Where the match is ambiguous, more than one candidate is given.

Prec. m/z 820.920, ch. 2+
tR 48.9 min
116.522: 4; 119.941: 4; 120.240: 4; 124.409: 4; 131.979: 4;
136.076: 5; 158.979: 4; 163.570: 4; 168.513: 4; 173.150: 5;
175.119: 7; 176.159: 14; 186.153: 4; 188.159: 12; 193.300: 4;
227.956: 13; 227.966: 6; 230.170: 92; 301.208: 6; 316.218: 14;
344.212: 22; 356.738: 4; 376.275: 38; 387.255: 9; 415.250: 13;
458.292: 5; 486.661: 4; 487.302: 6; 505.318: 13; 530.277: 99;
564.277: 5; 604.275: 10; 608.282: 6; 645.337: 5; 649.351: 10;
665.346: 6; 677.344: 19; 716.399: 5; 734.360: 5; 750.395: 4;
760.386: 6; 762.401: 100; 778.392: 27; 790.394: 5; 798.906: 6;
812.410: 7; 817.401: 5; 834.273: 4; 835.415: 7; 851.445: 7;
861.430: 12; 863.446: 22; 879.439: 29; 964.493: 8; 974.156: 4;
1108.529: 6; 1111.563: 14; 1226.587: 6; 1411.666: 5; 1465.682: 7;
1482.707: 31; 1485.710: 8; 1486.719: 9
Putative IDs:
- (tmt)-NADFTTPC(cam)EK(tmt) (0.99)
Modifications: a TMT 6/10/11-plex tag on the N-terminus, carbamidomethylation on C8 and a TMT 6/10/11-plex tag on K10
Formula: C65[13C]8H115N15[15N]2O23S
Bonds covered: 9 of 9
Precursor neutral mass: 1639.825 Da
Order not fixed by the main ion series: none
Peak identities:
116.522: 4 <unknown>; 119.941: 4 <unknown>; 120.240: 4 <unknown>; 124.409: 4 <unknown>; 131.979: 4 <unknown>;
136.076: 5 <unknown>; 158.979: 4 <unknown>; 163.570: 4 <unknown>; 168.513: 4 <unknown>; 173.150: 5 <unknown>;
175.119: 7 <unknown>; 176.159: 14 <unknown>; 186.153: 4 <unknown>; 188.159: 12 <unknown>; 193.300: 4 <unknown>;
227.956: 13 <unknown>; 227.966: 6 <unknown>; 230.170: 92 <tag ion>; 301.208: 6 <unknown>; 316.218: 14 <a1>;
344.212: 22 <b1>; 356.738: 4 <unknown>; 376.275: 38 <y1>; 387.255: 9 <a2>; 415.250: 13 <b2>;
458.292: 5 <unknown>; 486.661: 4 <unknown>; 487.302: 6 <y2-H2O>; 505.318: 13 <y2>; 530.277: 99 <b3>;
564.277: 5 <unknown>; 604.275: 10 <unknown>; 608.282: 6 <unknown>; 645.337: 5 <unknown>; 649.351: 10 <a4>;
665.346: 6 <y3>; 677.344: 19 <b4>; 716.399: 5 <unknown>; 734.360: 5 <unknown>; 750.395: 4 <a5>;
760.386: 6 <b5-H2O>; 762.401: 100 <y4>; 778.392: 27 <b5>; 790.394: 5 <unknown>; 798.906: 6 <unknown>;
812.410: 7 <p-NH3²⁺>; 817.401: 5 <unknown>; 834.273: 4 <unknown>; 835.415: 7 <unknown>; 851.445: 7 <a6>;
861.430: 12 <b6-H2O>; 863.446: 22 <y5>; 879.439: 29 <b6>; 964.493: 8 <y6>; 974.156: 4 <unknown>;
1108.529: 6 <unknown>; 1111.563: 14 <y7>; 1226.587: 6 <y8>; 1411.666: 5 <unknown>; 1465.682: 7 <unknown>;
1482.707: 31 <unknown>; 1485.710: 8 <unknown>; 1486.719: 9 <unknown>

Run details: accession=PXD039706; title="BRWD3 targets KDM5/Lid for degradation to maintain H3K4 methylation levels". Species sampled: Drosophila melanogaster. Sample conditions: material: embryos; time: 18-24 h after egg laying; extract: anti-HA immunoprecipitation; mixed conditions: BRWD3-HA IP and Oregon-R control IP, 3 replicates each. For digestion, trypsin was used. Run on Orbitrap Fusion, fragmented with HCD.